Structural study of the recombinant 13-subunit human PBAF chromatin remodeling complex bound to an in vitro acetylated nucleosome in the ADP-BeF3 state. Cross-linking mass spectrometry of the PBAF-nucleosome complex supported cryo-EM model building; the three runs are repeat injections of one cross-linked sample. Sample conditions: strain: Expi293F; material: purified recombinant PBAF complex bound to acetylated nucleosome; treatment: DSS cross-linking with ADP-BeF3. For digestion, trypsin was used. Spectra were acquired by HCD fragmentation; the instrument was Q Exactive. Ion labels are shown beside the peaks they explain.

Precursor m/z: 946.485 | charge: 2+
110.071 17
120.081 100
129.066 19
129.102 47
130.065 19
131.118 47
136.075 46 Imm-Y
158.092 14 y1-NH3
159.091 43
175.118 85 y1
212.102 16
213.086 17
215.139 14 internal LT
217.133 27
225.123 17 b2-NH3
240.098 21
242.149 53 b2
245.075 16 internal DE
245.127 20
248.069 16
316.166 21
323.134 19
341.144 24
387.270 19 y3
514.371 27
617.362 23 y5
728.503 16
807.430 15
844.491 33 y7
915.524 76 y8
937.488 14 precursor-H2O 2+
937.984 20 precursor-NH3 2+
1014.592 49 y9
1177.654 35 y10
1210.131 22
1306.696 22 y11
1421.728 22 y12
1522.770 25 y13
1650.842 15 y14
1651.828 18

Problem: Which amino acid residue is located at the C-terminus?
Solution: Arginine, R.

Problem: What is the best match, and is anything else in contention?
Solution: LQQTDEYVANLTELVR
Assignment confidence: 99%

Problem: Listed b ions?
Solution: b2.

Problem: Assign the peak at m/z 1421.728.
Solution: m/z 1421.728, ion y12, the last 12 residues (DEYVANLTELVR), charge 1+.